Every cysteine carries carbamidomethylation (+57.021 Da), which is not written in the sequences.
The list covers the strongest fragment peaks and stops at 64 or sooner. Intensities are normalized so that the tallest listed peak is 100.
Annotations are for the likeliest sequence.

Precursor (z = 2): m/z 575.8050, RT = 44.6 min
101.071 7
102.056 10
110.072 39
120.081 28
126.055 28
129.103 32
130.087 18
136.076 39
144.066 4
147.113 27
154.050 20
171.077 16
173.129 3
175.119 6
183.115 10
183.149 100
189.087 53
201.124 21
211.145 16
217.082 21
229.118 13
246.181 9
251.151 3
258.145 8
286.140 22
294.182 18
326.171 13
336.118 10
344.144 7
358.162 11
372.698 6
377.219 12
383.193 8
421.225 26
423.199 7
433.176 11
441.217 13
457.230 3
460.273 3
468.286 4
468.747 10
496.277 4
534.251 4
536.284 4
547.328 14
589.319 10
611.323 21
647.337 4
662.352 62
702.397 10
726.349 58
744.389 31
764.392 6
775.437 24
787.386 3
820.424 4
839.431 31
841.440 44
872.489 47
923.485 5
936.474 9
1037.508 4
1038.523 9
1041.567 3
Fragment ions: [(147.113, "y1 +K"), (246.181, "y2 +V"), (460.273, "y4 +DV"), (589.319, "y5 +E"), (702.397, "y6 +I"), (1037.508, "y9 +DGY"), (229.118, "b2 +ID"), (286.140, "b3 +G"), (129.103, "y1-H2O"), (130.087, "y1-NH3"), (201.124, "a2"), (258.145, "a3"), (102.056, "imm E"), (136.076, "imm Y")]
Assignment: IDGYIEDVVK
Est. probability: 0.99
Mods: none | Theoretical neutral mass: 1149.5918 Da | Precursor error: +3.2 ppm | Matched intensity: 20% | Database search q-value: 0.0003 | Protein match: Lipoprotein (TPE_2711, S6A292) | Location: 125-134 | Stretches of unproven order: D7-V8
Another precursor seems to contribute: SEPIDGLM(ox)FK (2+, m/z 576.79): b2 217.082, y2 294.182, y3 441.217, y5 611.323, y6 726.349, y7 839.431

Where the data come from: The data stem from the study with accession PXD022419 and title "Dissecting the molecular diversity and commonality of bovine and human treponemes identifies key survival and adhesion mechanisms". The sample: organism: Treponema pedis; material: cell pellet. Protease: trypsin. Instrument = Q Exactive.